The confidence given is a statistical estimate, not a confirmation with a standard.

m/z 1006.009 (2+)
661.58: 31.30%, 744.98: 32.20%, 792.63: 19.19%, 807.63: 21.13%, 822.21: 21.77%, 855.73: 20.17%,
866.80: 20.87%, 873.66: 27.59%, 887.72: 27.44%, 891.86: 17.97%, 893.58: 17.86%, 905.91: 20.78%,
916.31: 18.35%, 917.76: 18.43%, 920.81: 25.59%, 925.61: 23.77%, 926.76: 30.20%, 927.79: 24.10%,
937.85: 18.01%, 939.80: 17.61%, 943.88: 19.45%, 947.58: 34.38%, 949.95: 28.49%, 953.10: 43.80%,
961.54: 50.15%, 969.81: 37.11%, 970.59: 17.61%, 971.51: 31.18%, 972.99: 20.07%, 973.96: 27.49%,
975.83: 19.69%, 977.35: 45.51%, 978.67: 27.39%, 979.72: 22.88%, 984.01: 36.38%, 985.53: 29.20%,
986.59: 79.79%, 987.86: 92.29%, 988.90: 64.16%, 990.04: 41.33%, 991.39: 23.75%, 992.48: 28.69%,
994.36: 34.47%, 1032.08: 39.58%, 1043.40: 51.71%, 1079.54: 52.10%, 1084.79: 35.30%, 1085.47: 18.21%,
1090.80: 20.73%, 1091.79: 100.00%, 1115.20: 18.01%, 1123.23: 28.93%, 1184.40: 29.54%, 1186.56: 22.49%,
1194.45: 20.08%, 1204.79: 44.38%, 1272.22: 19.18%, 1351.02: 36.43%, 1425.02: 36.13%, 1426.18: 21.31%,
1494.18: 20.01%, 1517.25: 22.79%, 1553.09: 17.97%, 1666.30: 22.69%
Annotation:
m/z 661.58: y6
m/z 792.63: y7
m/z 1091.79: y10
m/z 1204.79: y11
m/z 1425.02: y13
m/z 1553.09: y15
m/z 1666.30: y16
m/z 807.63: b8
m/z 920.81: b9
m/z 1090.80: b11
m/z 1351.02: b13
m/z 1426.18: y13+i
Rank 1: M[Oxidation]VVIGAGYIGLEMGSVWGR
Confidence: near certain
Other contenders: n/a
Modifications: oxidation on M1

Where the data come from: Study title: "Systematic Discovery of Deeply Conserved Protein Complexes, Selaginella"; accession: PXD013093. The sample analysed here came from Selaginella moellendorffii. Experimental condition: run type: fraction series; material: green tissue; extract: native protein extract, size exclusion chromatography; fraction: SEC fraction 03. Digestion protease: trypsin. The mass spectrometer was Orbitrap Fusion Lumos. Expect fragment mass errors of up to 0.5 m/z.